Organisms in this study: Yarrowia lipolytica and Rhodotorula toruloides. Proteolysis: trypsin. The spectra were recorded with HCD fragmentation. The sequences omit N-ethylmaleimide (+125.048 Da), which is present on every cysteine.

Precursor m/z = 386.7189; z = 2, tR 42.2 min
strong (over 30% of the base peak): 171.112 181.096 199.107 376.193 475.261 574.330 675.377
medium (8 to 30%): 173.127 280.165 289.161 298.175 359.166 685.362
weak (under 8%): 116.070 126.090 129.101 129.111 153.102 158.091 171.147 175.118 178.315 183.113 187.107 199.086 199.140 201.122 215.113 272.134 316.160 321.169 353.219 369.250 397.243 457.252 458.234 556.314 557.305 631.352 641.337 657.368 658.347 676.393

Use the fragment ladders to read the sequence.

The precursor has m/z 386.7189 and charge 2+, which gives a neutral mass of 771.423 Da.

Here is the y series, read from the C-terminus and starting from water plus a proton (19.018):
y1 175.118: +156.100 = R
y? 289.161: +114.043 = a gap consistent with N, or G + G
y? 376.193: +87.032 = S
y? 475.261: +99.068 = V
y? 574.330: +99.069 = V
y? 675.377: +101.047 = T
Gap from the last y ion to MH+: 97.05 = P

Series: b; read from: N-terminus; start: a proton (1.007):
b2 199.107: +198.100 = a mass that would fit P + T
b3 298.175: +99.068 = V
b4 397.243: +99.068 = V

What the steps support is PTVVS[114.043 Da]R; they leave the rest open.

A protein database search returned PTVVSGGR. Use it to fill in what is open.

GG weighs 114.043, for the gap of 114.043.
Total: 771.424 Da calculated, 771.423 Da from the precursor.

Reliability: very high
Matched peaks: 675.38 is y7; 574.33 is y6; 475.26 is y5; 376.19 is y4; 171.11 is a2; 199.11 is b2; 181.10 is b2-H2O; 280.17 is b3-H2O; 298.18 is b3; 359.17 is y4-NH3; 289.16 is y3; 173.13 is internal-TV-CO; 657.37 is y7-H2O; 175.12 is y1; 158.09 is y1-NH3; 201.12 is internal-TV; 272.13 is y3-NH3; 458.23 is y5-NH3; 369.25 is a4; 215.11 is y2-NH3; 397.24 is b4; 658.35 is y7-NH3; 556.31 is y6-H2O; 557.31 is y6-NH3; 183.11 is internal-TV-H2O; 129.11 is imm. R; 187.11 is internal-VS; 457.25 is y5-H2O